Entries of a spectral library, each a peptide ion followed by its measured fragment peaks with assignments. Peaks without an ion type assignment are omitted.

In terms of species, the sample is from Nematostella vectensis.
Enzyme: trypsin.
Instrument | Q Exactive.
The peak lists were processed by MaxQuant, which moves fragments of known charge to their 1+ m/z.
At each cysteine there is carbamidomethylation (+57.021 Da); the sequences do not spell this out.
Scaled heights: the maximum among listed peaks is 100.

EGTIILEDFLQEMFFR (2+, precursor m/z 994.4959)
169.061,3 (b_2-H2O)
175.119,8 (y_1)
187.143,4 (int TI-CO)
199.180,5 (int II-CO)
215.139,2 (int TI)
227.175,3 (int II)
243.134,4 (int LE)
254.149,2 (int GTI-H2O)
270.108,18 (b_3-H2O)
272.160,2 (int GTI)
288.119,22 (b_3)
322.186,8 (y_2)
373.209,14 (a_4)
383.192,37 (b_4-H2O)
385.244,5 (int GTII)
401.203,18 (b_4)
469.256,10 (y_3)
486.291,7 (a_5)
496.276,19 (b_5-H2O)
502.236,1 (int LQEM)
514.286,9 (b_5)
600.296,12 (y_4)
609.362,6 (b_6-H2O)
729.339,10 (y_5)
738.403,2 (b_7-H2O)
840.365,2 (y_6-NH3)
857.398,24 (y_6)
970.477,17 (y_7)
1117.548,26 (y_8)
1232.579,35 (y_9)
1361.619,65 (y_10)
1474.702,100 (y_11)
1587.784,42 (y_12)
Estimated confidence: 0.99

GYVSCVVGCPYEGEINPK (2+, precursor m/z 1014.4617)
147.112,7 (y_1)
187.108,2 (int VS)
193.097,10 (a_2)
221.092,12 (b_2)
226.155,3 (y_2-H2O)
228.134,2 (int IN)
232.111,2 (int CV-CO)
244.165,20 (y_2)
248.070,8 (int SC)
260.107,3 (int CV)
317.129,2 (int VGC)
320.160,11 (b_3)
329.128,5 (int VSC-H2O)
341.180,2 (y_3-NH3)
347.139,9 (int VSC)
358.208,14 (y_3)
389.181,5 (b_4-H2O)
390.166,2 (int PYE)
407.194,5 (b_4)
446.209,7 (int VSCV)
471.292,7 (y_4)
539.227,2 (a_5)
549.213,6 (b_5-H2O)
567.221,6 (b_5)
576.229,3 (int PYEGE)
638.294,3 (a_6)
648.282,8 (b_6-H2O)
657.360,16 (y_6)
666.295,12 (b_6)
765.366,4 (b_7)
786.398,5 (y_7)
1029.481,2 (y_9-NH3)
1046.515,69 (y_9)
1206.546,22 (y_10)
1263.568,100 (y_11)
1362.635,57 (y_12)
1461.693,15 (y_13)
1708.764,6 (y_15)
Estimated confidence: 0.99

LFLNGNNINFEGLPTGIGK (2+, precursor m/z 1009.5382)
147.113,4 (y_1)
186.124,4 (y_2-H2O)
204.134,21 (y_2)
228.135,6 (int LN)
233.165,22 (a_2)
256.130,4 (int PTG)
261.160,27 (b_2)
285.157,6 (int LNG)
317.219,4 (y_3)
329.181,5 (int TGIG)
369.215,6 (int GLPT)
374.241,16 (b_3)
554.333,9 (y_6-H2O)
572.340,100 (y_6)
685.426,4 (y_7)
742.446,21 (y_8)
756.366,7 (b_7-NH3)
869.456,4 (b_8-NH3)
870.447,5 (y_17-H2O++)
871.496,14 (y_9)
1018.555,15 (y_10)
1129.577,21 (b_10-H2O)
1132.599,39 (y_11)
1245.678,6 (y_12)
1359.709,7 (y_13)
1473.769,4 (y_14)
1530.787,13 (y_15)
1644.831,8 (b_15)
Estimated confidence: 0.99